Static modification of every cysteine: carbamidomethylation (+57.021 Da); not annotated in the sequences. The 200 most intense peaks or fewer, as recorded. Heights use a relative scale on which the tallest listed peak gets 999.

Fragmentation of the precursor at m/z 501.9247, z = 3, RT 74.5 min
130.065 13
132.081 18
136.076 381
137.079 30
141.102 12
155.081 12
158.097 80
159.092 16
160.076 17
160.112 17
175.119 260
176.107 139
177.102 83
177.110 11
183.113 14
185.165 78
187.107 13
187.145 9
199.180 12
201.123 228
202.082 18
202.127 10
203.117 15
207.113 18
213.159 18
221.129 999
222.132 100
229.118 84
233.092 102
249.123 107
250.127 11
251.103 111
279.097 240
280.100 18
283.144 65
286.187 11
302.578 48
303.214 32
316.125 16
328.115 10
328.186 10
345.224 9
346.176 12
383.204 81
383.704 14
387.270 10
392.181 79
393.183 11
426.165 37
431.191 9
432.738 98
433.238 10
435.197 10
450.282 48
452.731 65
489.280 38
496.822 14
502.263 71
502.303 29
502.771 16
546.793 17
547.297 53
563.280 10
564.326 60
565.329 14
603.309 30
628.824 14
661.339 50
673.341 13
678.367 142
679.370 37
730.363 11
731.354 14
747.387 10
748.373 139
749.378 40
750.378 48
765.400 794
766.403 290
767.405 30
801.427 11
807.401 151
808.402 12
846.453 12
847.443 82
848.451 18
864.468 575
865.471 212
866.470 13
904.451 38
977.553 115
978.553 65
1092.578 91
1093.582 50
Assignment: TFYDIVSNNFKR, probability 99%
Calculated mass: 1502.7518 Da | Mass error: +0.3 ppm | Explained intensity: 82% | Cleavages seen: 10 of 11 | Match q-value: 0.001 | Source protein: Lysosomal Pro-X carboxypeptidase (KK1_024967, A0A151SED4) | Organism: Cajanus cajan | Measured neutral mass: 1502.752 Da | Residues whose order the peaks leave open: T1-F2
Peak annotations: 221.129 a2+; 765.400 y6+; 864.468 y7+; 136.076 Y immonium; 766.403 y6+ 13C; 175.119 y1+; 279.097 int(YD); 201.123 int(DI-CO); 865.471 y7+ 13C; 678.367 y5+; 748.373 y6-NH3+; 977.553 y8+; 251.103 int(YD-CO); 249.123 b2+; 222.132 a2+ 13C; 432.738 y7++; 1092.578 y9+; 229.118 int(DI); 847.443 y7-NH3+; 383.204 y6++; 392.181 int(YDI); 185.165 int(IV-CO); 978.553 y8+ 13C; 564.326 y4+; 547.297 y4-NH3+; 1093.582 y9+ 13C; 661.339 y5-NH3+; 450.282 y3+; 749.378 y6-NH3+ 13C; 489.280 y8++; 426.165 int(FYD); 679.370 y5+ 13C; 303.214 y2+; 767.405 y6+ 13C2; 137.079 Y immonium 13C; 848.451 y7-NH3+ 13C; 280.100 int(YD) 13C; 202.082 int(SN); 213.159 int(IV); 546.793 y9++; 316.125 int(SNN); 383.704 y6++ 13C; 565.329 y4+ 13C; 866.470 y7+ 13C2; 187.107 int(VS); 846.453 y7-H2O+; 286.187 y2-NH3+; 250.127 b2+ 13C; 393.183 int(YDI) 13C; 202.127 int(DI-CO) 13C; 433.238 y7++ 13C; 328.186 int(DIV); 747.387 y6-H2O+

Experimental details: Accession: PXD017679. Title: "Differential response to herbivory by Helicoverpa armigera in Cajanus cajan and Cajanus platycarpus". In terms of species, the sample is from Cajanus cajan. The sample: material: leaf. Protease for the digest: trypsin. Instrument of acquisition: Q Exactive HF.